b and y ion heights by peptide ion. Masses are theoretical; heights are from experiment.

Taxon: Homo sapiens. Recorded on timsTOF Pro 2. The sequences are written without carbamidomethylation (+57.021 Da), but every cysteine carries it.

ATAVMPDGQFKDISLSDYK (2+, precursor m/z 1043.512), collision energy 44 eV
244.129|151 (b3)
310.176|280 (y2)
343.198|999 (b4)
425.203|72 (y3)
474.238|381 (b5)
512.235|79 (y4)
571.291|481 (b6)
625.319|165 (y5)
712.351|481 (y6)
825.435|172 (y7)
871.398|295 (b9)
940.462|86 (y8)
1146.561|639 (b11)
1215.626|560 (y10)
1261.588|158 (b12)
1343.684|79 (y11)
1374.672|165 (b13)
1400.706|72 (y12)
1574.788|338 (b15)
1612.785|266 (y14)

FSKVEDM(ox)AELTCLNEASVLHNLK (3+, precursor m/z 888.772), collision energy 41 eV
362.229|696 (y6++)
363.203|585 (b3)
374.240|717 (y3)
427.192|777 (b7++)
441.264|999 (y8++)
462.271|323 (b4)
511.299|404 (y4)
527.232|919 (b9++)
562.807|323 (y10++)
583.774|494 (b10++)
591.314|242 (b5)
619.349|434 (y11++)
624.383|646 (y5)
634.297|232 (b11++)
699.364|787 (y12++)
706.341|394 (b6)
714.313|343 (b12++)
723.451|394 (y6)
770.855|232 (b13++)
806.430|424 (y14++)
810.483|616 (y7)
853.376|242 (b7)
881.520|121 (y8)
892.398|353 (b15++)
906.470|363 (y16++)
924.413|131 (b8)
1010.563|484 (y9)
1053.456|404 (b9)
1077.508|394 (b19++)
1102.022|313 (y19++)
1124.606|232 (y10)
1151.556|303 (y20++)
1166.540|232 (b10)
1237.690|222 (y11)
1397.721|434 (y12)
1427.618|101 (b12)
1498.768|111 (y13)
1611.852|202 (y14)

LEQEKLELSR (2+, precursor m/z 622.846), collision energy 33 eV
375.235|473 (y3)
617.362|447 (y5)
628.330|999 (b5)
874.499|131 (y7)
1002.558|526 (y8)
1131.600|315 (y9)

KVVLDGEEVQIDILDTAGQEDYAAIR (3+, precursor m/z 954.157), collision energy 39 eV
288.203|288 (y2)
327.239|98 (b3)
359.240|583 (y3)
430.277|235 (y4)
435.732|333 (b8++)
440.323|424 (b4)
485.266|575 (b9++)
549.295|999 (b10++)
555.350|969 (b5)
593.341|189 (y5)
597.791|628 (y11++)
605.838|295 (b11++)
612.372|235 (b6)
655.305|462 (y12++)
663.351|379 (b12++)
708.367|620 (y6)
711.847|560 (y13++)
719.893|522 (b13++)
741.414|469 (b7)
776.435|409 (b14++)
833.949|409 (b15++)
837.410|447 (y7)
870.457|598 (b8)
884.472|394 (b16++)
948.502|303 (b18++)
965.469|386 (y8)
969.525|416 (b9)
1012.531|212 (b19++)
1022.490|787 (y9)
1093.527|318 (y10)
1097.584|76 (b10)
1194.575|280 (y11)
1210.668|280 (b11)
1287.135|83 (b24++)
1309.602|220 (y12)
1325.695|507 (b12)
1422.686|189 (y13)
1438.779|83 (b13)
1535.770|212 (y14)
1551.863|340 (b14)
1666.890|250 (b15)

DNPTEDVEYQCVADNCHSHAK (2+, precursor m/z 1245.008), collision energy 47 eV
672.247|999 (b6)
739.330|521 (y6)
771.316|956 (b7)
900.358|434 (b8)
968.400|521 (y8)
1450.579|912 (b12)
1589.658|434 (y13)

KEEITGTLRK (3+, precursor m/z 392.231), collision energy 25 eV
258.145|400 (b2)
303.214|418 (y2)
387.187|500 (b3)
394.753|209 (y7++)
416.298|481 (y3)
500.271|636 (b4)
514.790|191 (b9++)
517.346|254 (y4)
574.367|954 (y5)
675.415|436 (y6)
788.499|999 (y7)
917.541|236 (y8)

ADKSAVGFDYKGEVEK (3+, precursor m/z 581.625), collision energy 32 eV
276.155|92 (y2)
345.195|504 (y6++)
446.214|999 (b9++)
484.240|412 (y8++)
561.288|504 (y5)
572.304|92 (b6)
586.285|394 (y10++)
620.304|339 (b12++)
629.325|92 (b7)
635.819|330 (y11++)
671.338|852 (y12++)
689.383|513 (y6)
714.854|467 (y13++)
778.901|486 (y14++)
852.446|513 (y7)
1114.542|312 (y9)
1171.563|192 (y10)

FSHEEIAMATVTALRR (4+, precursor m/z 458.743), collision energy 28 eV
308.698|999 (y5++)
358.232|368 (y6++)
372.167|160 (b3)
372.172|83 (b6++)
408.756|680 (y7++)
444.275|721 (y8++)
473.210|375 (b8++)
501.209|992 (b4)
509.795|506 (y9++)
515.341|166 (y4)
545.313|381 (y10++)
616.389|160 (y5)
630.252|770 (b5)
659.311|83 (b12++)
715.457|160 (y6)
743.336|264 (b6)
814.373|90 (b7)
887.542|76 (y8)

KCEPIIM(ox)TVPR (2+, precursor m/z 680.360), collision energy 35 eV
272.172|627 (y2)
289.133|725 (b2)
418.175|999 (b3)
472.288|519 (y4)
515.228|98 (b4)
619.323|588 (y5)
628.312|98 (b5)
732.407|666 (y6)
741.396|215 (b6)
845.491|519 (y7)
942.544|930 (y8)
1071.587|343 (y9)
1231.617|715 (y10)

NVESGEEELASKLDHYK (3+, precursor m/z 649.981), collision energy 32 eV
214.119|198 (b2)
310.176|369 (y2)
343.161|963 (b3)
447.235|999 (y3)
537.801|486 (y9++)
562.262|189 (y4)
602.322|504 (y10++)
666.843|126 (y11++)
675.346|396 (y5)
731.365|621 (y12++)
745.300|504 (b7)
759.875|693 (y13++)
803.391|603 (y14++)
803.441|423 (y6)
867.913|594 (y15++)
874.342|396 (b8)
890.473|360 (y7)
917.447|387 (y16++)
961.510|540 (y8)
1074.594|189 (y9)
1203.637|108 (y10)
1332.679|234 (y11)

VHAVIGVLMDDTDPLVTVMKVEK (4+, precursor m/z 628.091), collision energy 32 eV
237.135|92 (b2)
308.172|298 (b3)
375.224|252 (y3)
407.240|411 (b4)
503.319|42 (y4)
520.324|164 (b5)
572.344|101 (y10++)
577.346|533 (b6)
629.857|416 (y11++)
634.359|46 (y5)
676.414|999 (b7)
733.428|42 (y6)
737.895|210 (y13++)
789.498|109 (b8)
795.408|176 (y14++)
834.475|227 (y7)
860.928|118 (y15++)
917.470|134 (y16++)
933.544|365 (y8)
1046.628|193 (y9)
1143.681|311 (y10)
1205.640|155 (y22++)
1258.708|101 (y11)

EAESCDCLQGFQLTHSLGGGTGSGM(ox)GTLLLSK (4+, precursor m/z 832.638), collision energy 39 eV
234.145|222 (y2)
330.130|213 (b3)
347.229|518 (y3)
417.162|629 (b4)
439.754|194 (y8++)
460.313|592 (y4)
468.265|398 (y9++)
540.292|361 (y11++)
573.397|564 (y5)
619.326|92 (y13++)
674.445|102 (y6)
676.348|278 (y15++)
692.219|194 (b6)
731.466|999 (y7)
844.935|611 (y18++)
852.250|102 (b7)
878.502|481 (y8)
935.523|231 (y9)
988.927|296 (b17++)
1016.031|102 (y21++)
1017.438|213 (b18++)
1022.555|231 (y10)
1079.577|231 (y11)
1118.076|92 (y23++)
1150.414|314 (b10)
1197.010|287 (b23++)
1294.667|194 (y14)
1297.482|250 (b11)

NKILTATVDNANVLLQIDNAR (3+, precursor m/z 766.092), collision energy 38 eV
243.145|98 (b2)
356.229|305 (b3)
358.688|66 (y6++)
360.199|619 (y3)
415.230|47 (y7++)
421.261|127 (b8++)
469.313|272 (b4)
471.772|52 (y8++)
475.226|581 (y4)
478.774|188 (b9++)
535.796|169 (b10++)
570.361|235 (b5)
571.314|342 (b11++)
588.310|666 (y5)
628.336|178 (b12++)
641.398|333 (b6)
677.870|47 (b13++)
716.369|999 (y6)
742.446|174 (b7)
829.453|680 (y7)
841.514|178 (b8)
942.537|769 (y8)
956.541|47 (b9)
1041.605|305 (y9)
1070.584|108 (b10)
1141.621|47 (b11)
1155.648|160 (y10)
1255.664|244 (b12)
1455.755|178 (y13)